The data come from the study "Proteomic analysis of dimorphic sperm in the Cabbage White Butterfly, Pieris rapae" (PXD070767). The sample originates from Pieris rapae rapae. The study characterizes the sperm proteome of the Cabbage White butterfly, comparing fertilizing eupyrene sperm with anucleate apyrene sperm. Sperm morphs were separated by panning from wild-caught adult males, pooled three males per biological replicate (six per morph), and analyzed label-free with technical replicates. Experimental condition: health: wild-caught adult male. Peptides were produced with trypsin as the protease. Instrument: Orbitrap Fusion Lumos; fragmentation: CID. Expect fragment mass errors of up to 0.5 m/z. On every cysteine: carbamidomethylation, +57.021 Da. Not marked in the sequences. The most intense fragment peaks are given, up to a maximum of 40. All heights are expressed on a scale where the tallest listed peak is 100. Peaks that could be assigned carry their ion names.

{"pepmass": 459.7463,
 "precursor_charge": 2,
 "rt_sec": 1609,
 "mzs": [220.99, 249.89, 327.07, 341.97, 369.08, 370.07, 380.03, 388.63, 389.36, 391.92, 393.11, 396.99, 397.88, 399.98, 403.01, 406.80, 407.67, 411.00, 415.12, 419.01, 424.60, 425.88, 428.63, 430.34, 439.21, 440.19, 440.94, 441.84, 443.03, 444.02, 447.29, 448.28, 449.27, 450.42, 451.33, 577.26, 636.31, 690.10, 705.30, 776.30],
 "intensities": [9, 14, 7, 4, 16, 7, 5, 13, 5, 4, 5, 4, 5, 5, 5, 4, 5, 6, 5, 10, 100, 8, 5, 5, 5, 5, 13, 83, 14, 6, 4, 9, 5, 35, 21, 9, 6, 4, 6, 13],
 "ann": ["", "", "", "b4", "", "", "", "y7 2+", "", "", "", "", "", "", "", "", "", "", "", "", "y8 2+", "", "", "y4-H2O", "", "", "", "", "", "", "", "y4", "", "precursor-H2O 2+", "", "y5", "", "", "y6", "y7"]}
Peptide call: AAAQETLSK, 0.98
Modifications: none; Chemical formula: C38H67N11O15; Calculated mass: 917.4818 Da; Share of listed intensity explained: 39%; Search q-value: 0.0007; Precursor neutral mass: 917.478 Da